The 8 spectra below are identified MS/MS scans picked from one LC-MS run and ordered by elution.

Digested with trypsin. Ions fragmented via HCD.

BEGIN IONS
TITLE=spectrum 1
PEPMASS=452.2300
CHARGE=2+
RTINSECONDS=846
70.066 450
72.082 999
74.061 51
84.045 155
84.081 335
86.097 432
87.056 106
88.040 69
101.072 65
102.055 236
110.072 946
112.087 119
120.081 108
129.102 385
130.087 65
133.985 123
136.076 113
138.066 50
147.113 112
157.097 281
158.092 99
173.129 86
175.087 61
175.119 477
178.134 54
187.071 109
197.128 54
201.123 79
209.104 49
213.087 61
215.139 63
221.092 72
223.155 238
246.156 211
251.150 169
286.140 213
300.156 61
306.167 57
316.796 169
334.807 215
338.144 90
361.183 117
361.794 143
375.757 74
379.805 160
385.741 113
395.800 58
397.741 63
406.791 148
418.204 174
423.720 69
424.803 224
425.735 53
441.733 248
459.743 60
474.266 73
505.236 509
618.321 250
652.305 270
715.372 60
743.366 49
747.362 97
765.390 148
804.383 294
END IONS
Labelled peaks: 175.12 = y1 +R | 361.18 = y3 +GE | 418.20 = y4 +G | 505.24 = y5 +S | 618.32 = y6 +L | 747.36 = y7 +E | 804.38 = y8 +G | 157.10 = b2 +VG | 286.14 = b3 +E | 158.09 = y1-NH3 | 129.10 = a2 | 300.16 = int GEL | 72.08 = immonium V | 84.05 = immonium E-H2O | 86.10 = immonium L/I | 102.06 = immonium E | 112.09 = immonium R-NH3
Candidate: VGELSGGER, near certain
Elemental formula: C36H62N12O15; Error: -0.3 ppm; Cleavages seen: 7 of 8

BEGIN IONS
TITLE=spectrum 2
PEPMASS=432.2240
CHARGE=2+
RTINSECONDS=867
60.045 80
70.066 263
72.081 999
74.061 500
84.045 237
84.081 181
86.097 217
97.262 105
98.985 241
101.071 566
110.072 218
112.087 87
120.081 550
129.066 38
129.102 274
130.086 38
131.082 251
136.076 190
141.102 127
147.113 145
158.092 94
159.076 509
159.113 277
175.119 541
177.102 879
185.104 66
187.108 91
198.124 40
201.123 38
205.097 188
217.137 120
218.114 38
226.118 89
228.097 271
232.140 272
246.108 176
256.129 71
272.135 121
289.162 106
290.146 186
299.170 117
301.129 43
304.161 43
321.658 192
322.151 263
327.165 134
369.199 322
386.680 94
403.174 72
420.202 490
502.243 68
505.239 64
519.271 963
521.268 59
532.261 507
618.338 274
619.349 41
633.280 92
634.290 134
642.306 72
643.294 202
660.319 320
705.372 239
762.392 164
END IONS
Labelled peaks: 175.12 = y1 +R | 289.16 = y2 +N | 420.20 = y3 +M | 519.27 = y4 +V | 618.34 = y5 +V | 705.37 = y6 +S | 762.39 = y7 +G | 159.08 = b2 +TG | 246.11 = b3 +S | 158.09 = y1-NH3 | 272.14 = y2-NH3 | 403.17 = y3-NH3 | 502.24 = y4-NH3 | 228.10 = b3-H2O | 327.17 = b4-H2O | 74.06 = a1 | 131.08 = a2 | 218.11 = a3 | 159.11 = int SV-CO | 187.11 = int SV | 60.05 = immonium S | 72.08 = immonium V | 112.09 = immonium R-NH3
Candidate: TGSVVMNR, near certain
Elemental formula: C34H62N12O12S; Error: +0.4 ppm; Cleavages seen: 7 of 7

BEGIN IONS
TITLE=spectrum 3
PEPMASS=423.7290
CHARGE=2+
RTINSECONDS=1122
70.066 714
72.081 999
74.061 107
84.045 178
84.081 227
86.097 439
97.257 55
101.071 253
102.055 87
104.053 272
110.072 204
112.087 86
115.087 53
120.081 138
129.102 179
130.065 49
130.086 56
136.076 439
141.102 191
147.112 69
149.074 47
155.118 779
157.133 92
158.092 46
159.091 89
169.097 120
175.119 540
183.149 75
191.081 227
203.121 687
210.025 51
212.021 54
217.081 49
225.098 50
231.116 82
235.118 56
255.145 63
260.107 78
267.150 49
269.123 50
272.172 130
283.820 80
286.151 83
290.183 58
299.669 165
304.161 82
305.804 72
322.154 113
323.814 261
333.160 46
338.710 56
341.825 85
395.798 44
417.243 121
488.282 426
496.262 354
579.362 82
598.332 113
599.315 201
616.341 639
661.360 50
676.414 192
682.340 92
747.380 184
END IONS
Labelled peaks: 175.12 = y1 +R | 304.16 = y2 +E | 417.24 = y3 +L | 488.28 = y4 +A | 616.34 = y5 +Q | 747.38 = y6 +M | 231.12 = b2 +VM | 158.09 = y1-NH3 | 286.15 = y2-H2O | 598.33 = y5-H2O | 599.32 = y5-NH3 | 299.67 = y5-H2O++ | 203.12 = a2 | 260.11 = int MQ | 72.08 = immonium V | 84.05 = immonium E-H2O | 86.10 = immonium L/I | 101.07 = immonium Q | 102.06 = immonium E | 104.05 = immonium M | 112.09 = immonium R-NH3
Candidate: VMQALER, near certain
Elemental formula: C35H63N11O11S; Error: +0.6 ppm; Cleavages seen: 6 of 6

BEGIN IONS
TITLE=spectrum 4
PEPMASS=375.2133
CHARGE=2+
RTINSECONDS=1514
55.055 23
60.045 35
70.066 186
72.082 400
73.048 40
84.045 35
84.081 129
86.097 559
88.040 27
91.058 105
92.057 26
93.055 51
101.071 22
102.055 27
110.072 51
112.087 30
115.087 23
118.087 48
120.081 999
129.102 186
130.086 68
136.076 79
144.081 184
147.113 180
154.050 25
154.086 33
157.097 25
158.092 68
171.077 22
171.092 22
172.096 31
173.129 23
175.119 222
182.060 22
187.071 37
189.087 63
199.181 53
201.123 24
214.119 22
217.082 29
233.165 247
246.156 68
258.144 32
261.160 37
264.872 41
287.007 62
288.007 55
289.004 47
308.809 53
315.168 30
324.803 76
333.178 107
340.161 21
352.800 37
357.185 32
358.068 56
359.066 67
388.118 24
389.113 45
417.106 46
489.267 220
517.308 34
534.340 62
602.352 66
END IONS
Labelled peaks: 147.11 = y1 +K | 333.18 = y3 +GE | 489.27 = y5 +GV | 602.35 = y6 +L | 261.16 = b2 +FL | 129.10 = y1-H2O | 130.09 = y1-NH3 | 258.14 = y2-H2O | 315.17 = y3-H2O | 233.17 = a2 | 157.10 = int GV | 187.07 = int GE | 214.12 = int GVG | 72.08 = immonium V | 84.05 = immonium E-H2O | 84.08 = immonium K-NH3 | 86.10 = immonium L/I | 102.06 = immonium E | 120.08 = immonium F
Candidate: FLGVGEK, very likely
Elemental formula: C35H56N8O10; Error: +0.1 ppm; Cleavages seen: 4 of 6

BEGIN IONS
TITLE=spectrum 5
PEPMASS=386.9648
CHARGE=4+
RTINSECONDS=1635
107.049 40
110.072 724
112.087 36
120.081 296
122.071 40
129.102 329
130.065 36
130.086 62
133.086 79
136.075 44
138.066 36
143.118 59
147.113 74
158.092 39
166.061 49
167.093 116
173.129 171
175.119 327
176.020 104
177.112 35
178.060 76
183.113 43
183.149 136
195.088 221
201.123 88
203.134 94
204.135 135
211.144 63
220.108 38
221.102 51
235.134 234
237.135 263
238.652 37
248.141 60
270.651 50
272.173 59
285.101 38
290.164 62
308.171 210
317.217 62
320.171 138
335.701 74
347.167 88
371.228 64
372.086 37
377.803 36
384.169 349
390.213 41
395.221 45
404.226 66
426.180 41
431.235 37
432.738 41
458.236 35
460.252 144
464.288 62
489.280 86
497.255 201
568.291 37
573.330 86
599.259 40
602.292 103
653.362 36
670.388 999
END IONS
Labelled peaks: 175.12 = y1 +R | 347.17 = y3 +GD | 460.25 = y4 +L | 573.33 = y5 +I | 670.39 = y6 +P | 335.70 = y6++ | 404.23 = y7++ +H | 432.74 = y8++ +G | 489.28 = y9++ +L | 237.14 = b2 +VH | 384.17 = b3 +M(ox) | 497.26 = b4 +L | 568.29 = b5 +A | 158.09 = y1-NH3 | 653.36 = y6-NH3 | 395.22 = y7-H2O++ | 320.17 = b3-CH4SO | 167.09 = int GH-CO | 183.15 = int PI-CO | 195.09 = int GH | 211.14 = int PI | 285.10 = int HM(ox) | 308.17 = int LGH | 110.07 = immonium H | 112.09 = immonium R-NH3
Candidate: VHM(ox)LALGHPILGDR, near certain
Elemental formula: C68H113N21O18S; Error: +0.5 ppm; Cleavages seen: 11 of 13

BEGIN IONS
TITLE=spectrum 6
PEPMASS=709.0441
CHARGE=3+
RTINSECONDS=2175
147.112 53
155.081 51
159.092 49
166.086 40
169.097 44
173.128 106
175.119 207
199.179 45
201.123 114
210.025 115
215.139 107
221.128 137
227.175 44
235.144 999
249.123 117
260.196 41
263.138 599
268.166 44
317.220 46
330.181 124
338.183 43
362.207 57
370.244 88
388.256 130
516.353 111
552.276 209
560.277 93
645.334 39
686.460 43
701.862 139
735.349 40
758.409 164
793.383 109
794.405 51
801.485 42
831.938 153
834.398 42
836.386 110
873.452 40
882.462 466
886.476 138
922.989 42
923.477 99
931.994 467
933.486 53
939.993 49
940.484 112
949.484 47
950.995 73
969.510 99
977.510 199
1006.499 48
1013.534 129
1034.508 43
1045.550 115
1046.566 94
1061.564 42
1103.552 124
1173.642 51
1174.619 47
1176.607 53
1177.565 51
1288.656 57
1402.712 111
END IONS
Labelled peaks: 147.11 = y1 +K | 260.20 = y2 +I | 317.22 = y3 +G | 388.26 = y4 +A | 516.35 = y5 +K | 686.46 = y7 +AV | 801.49 = y8 +D | 1045.55 = y10 +DE | 1173.64 = y11 +K | 1288.66 = y12 +D | 1402.71 = y13 +N | 701.86 = y13++ | 758.41 = y14++ +L | 831.94 = y15++ +F | 882.46 = y16++ +T | 931.99 = y17++ +V | 1013.53 = y18++ +Y | 263.14 = b2 +VY | 362.21 = b3 +V | 933.49 = b17++ | 370.24 = y4-H2O | 873.45 = y16-H2O++ | 922.99 = y17-H2O++ | 923.48 = y17-NH3++ | 235.14 = a2 | 173.13 = int VT-CO | 201.12 = int VT | 221.13 = int TF-CO | 249.12 = int TF
Candidate: VYVTFLNDKDEDAVKAGIK, near certain
Elemental formula: C96H153N23O31; Error: +0.1 ppm; Cleavages seen: 16 of 18

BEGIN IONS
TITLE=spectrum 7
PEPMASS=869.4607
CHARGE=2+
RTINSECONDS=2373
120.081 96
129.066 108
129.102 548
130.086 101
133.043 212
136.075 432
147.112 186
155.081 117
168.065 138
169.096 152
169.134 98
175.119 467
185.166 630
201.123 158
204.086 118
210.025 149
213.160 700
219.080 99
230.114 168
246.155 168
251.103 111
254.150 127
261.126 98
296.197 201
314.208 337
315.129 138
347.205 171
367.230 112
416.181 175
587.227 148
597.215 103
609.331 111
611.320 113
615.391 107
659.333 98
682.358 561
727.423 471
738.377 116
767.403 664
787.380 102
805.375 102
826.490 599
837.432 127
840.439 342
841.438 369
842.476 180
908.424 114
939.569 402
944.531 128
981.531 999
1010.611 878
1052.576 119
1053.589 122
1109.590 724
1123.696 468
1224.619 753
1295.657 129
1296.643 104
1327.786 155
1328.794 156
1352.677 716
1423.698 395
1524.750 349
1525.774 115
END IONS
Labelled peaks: 147.11 = y1 +K | 727.42 = y7 | 826.49 = y8 +V | 939.57 = y9 +I | 1010.61 = y10 +A | 1123.70 = y11 +I | 1327.79 = y13 +GF | 251.10 = b2 +SY | 1224.62 = b11 | 129.10 = y1-H2O | 130.09 = y1-NH3 | 597.22 = b5-H2O | 120.08 = immonium F | 133.04 = immonium C(cam) | 136.08 = immonium Y | 1328.79 = y13 M+1
Candidate: SYC(cam)GFIAIVGRPNVGK, near certain
Elemental formula: C78H124N22O21S; Error: +2.1 ppm; Cleavages seen: 9 of 15

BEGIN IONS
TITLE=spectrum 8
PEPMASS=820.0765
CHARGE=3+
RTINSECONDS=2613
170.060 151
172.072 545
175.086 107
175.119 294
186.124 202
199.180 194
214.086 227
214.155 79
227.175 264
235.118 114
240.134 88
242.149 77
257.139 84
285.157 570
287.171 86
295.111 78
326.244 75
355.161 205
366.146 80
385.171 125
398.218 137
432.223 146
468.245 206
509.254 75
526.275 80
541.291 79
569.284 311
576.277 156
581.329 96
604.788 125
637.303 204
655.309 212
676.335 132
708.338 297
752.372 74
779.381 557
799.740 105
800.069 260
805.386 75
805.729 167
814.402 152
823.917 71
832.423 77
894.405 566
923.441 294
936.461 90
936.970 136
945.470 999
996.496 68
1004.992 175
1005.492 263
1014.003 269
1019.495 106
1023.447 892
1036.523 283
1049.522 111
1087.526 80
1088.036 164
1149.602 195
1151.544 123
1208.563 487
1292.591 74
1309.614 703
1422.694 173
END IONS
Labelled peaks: 175.12 = y1 +R | 1422.69 = y11 | 923.44 = b7 | 1036.52 = b8 +I | 1149.60 = b9 +L | 1309.61 = b10 +C(cam) | 655.31 = b10++ | 1019.50 = b8-NH3 | 1292.59 = b10-NH3 | 814.40 = prec-NH3+++
Candidate: WDKQHIDILC(cam)ARFVM(ox)QPER, very likely
Elemental formula: C108H168N32O30S2; Error: +1.3 ppm; Cleavages seen: 5 of 18